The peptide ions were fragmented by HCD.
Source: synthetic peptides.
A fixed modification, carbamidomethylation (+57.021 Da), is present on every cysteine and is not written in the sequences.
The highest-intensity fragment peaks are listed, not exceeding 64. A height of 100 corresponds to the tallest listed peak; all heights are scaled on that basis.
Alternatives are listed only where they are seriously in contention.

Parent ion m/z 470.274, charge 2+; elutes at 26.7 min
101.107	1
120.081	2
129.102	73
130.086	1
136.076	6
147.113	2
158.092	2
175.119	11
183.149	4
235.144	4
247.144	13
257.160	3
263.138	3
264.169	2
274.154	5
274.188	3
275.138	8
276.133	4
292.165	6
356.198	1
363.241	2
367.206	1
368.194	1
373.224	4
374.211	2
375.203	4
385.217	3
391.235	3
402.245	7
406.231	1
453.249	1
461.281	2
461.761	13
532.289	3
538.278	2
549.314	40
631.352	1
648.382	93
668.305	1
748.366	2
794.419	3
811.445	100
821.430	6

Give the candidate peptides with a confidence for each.
1) KYVFQVR, probability 99%

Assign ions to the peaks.
175.119	y1
274.188	y2
402.245	y3
549.314	y4
648.382	y5
811.445	y6
406.231	y6++
292.165	b2
391.235	b3
158.092	y1-NH3
257.160	y2-NH3
385.217	y3-NH3
532.289	y4-NH3
631.352	y5-NH3
794.419	y6-NH3
274.154	b2-H2O
275.138	b2-NH3
373.224	b3-H2O
374.211	b3-NH3
101.107	a1
264.169	a2
363.241	a3
461.761	prec-NH3++
235.144	int(YV-CO)
247.144	int(VF)
263.138	int(YV)
276.133	int(FQ)
375.203	int(VFQ)
120.081	immonium F
136.076	immonium Y

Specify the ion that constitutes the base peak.
m/z 811.445 is labelled y6, which refers to the last 6 residues (YVFQVR), charge 1+.

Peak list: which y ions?
y1, y2, y3, y4, y5 and y6.